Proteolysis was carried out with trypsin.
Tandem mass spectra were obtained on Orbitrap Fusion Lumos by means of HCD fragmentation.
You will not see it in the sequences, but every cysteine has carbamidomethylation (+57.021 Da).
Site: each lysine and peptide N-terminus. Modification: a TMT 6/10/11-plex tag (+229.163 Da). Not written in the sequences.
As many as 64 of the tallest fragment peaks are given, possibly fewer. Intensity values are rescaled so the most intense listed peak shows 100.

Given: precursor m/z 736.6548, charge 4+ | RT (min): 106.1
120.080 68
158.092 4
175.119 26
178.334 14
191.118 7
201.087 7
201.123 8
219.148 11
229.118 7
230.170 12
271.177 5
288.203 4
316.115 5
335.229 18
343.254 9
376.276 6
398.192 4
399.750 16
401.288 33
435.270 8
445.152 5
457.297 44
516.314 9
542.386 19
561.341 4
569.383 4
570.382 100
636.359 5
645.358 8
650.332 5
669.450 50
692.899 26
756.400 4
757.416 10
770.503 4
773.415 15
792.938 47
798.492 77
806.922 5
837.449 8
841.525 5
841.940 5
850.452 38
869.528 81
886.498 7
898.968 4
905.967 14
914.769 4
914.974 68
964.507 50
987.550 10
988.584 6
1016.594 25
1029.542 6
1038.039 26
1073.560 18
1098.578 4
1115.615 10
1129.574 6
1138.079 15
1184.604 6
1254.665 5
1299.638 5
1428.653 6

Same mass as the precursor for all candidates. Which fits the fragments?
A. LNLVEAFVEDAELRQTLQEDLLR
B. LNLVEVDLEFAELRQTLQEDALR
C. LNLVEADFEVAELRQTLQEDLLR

Pick A, LNLVEAFVEDAELRQTLQEDLLR. The b and y ions that match come to 26 for A, 9 for B and 23 for C.

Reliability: almost certain
Matched peaks: 175.12 y(1); 288.20 y(2); 401.29 y(3); 516.31 y(4); 645.36 y(5); 773.42 y(6); 886.50 y(7); 987.55 y(8); 1115.62 y(9); 636.36 y(10)^2; 692.90 y(11)^2; 757.42 y(12)^2; 792.94 y(13)^2; 850.45 y(14)^2; 914.97 y(15)^2; 964.51 y(16)^2; 1038.04 y(17)^2; 1073.56 y(18)^2; 1138.08 y(19)^2; 343.25 b(1); 457.30 b(2); 570.38 b(3); 669.45 b(4); 798.49 b(5); 869.53 b(6); 1016.59 b(7); 158.09 y(1)-NH3; 271.18 y(2)-NH3; 1098.58 y(9)-NH3; 841.94 y(14)-NH3^2; 905.97 y(15)-H2O^2; 1129.57 y(19)-NH3^2; 542.39 a(3); 201.09 internal EA; 201.12 internal VE-CO; 229.12 internal VE; 316.12 internal EDA; 120.08 immonium F; 230.17 tag ion